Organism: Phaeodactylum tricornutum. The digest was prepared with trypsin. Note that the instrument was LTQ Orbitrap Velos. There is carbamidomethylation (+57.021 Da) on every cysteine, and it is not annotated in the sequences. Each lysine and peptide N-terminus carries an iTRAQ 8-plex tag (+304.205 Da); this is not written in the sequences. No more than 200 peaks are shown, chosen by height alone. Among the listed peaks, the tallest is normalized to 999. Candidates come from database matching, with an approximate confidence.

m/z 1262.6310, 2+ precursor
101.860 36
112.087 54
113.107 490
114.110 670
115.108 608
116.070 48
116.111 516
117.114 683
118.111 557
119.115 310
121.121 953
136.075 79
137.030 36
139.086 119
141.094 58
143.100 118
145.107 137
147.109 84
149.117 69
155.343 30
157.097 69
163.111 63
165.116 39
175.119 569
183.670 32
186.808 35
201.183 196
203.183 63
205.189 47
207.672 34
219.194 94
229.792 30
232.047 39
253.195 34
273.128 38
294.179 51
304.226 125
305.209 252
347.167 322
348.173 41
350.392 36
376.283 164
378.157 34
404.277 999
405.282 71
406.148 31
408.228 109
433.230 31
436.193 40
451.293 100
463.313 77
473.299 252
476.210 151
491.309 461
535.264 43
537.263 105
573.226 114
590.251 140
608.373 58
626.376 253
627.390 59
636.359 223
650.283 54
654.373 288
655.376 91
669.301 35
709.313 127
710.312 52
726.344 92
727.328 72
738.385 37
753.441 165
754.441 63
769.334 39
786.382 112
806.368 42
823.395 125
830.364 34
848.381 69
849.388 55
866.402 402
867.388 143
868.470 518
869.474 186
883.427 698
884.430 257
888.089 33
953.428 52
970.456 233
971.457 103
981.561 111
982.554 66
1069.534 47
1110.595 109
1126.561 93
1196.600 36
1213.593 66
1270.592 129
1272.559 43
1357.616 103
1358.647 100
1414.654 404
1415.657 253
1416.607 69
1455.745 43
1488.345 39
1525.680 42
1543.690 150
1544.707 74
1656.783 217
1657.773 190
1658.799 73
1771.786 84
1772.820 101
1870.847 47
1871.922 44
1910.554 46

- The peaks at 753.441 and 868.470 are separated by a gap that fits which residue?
  The gap comes to 115.029. The residue that fits is aspartate (D), residue mass 115.027.

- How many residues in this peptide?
  Length: 22 residues.

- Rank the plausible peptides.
  VSYVDLEGSGSGVSPPVNEGDR (99%)

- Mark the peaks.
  {"404.277": "b1", "121.121": "reporter ion", "883.427": "y8", "117.114": "reporter ion", "114.110": "reporter ion", "115.108": "reporter ion", "175.119": "y1", "118.111": "reporter ion", "868.470": "b5", "116.111": "reporter ion", "113.107": "reporter ion", "491.309": "b2", "1414.654": "y15", "866.402": "y8-17", "347.167": "y3", "119.115": "reporter ion", "654.373": "b3", "884.430": "y8+i", "626.376": "a3", "1415.657": "y15+i", "473.299": "b2-18", "970.456": "y9", "636.359": "b3-18", "1656.783": "y17", "1657.773": "y17+i", "869.474": "b5+i", "753.441": "b4", "376.283": "a1", "476.210": "y4", "1543.690": "y16", "590.251": "y5", "1270.592": "y13", "573.226": "y5-17", "786.382": "y7", "981.561": "b6", "1110.595": "b7", "537.263": "int. PPVNE", "971.457": "y9+i", "1357.616": "y14", "1126.561": "y11", "655.376": "b3+i", "1771.786": "y18", "136.075": "imm(Y)", "463.313": "a2", "405.282": "b1+i", "157.097": "int. GV", "1213.593": "y12", "754.441": "b4+i", "112.087": "imm(R-17)", "953.428": "y9-17", "294.179": "int. PPV", "1069.534": "y10", "1870.847": "y19", "1455.745": "b12", "1525.680": "y16-18", "348.173": "y3+i", "769.334": "y7-17"}

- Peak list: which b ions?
  b1, b2, b3, b4, b5, b6, b7 and b12.

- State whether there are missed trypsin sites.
  Missed sites: 0.

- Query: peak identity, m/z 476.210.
  Peak at m/z 476.210, assigned y4: the last 4 residues (EGDR), charge 1+.

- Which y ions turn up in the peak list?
  y1, y3, y4, y5, y7, y8, y9, y10, y11, y12, y13, y14, y15, y16, y17, y18 and y19.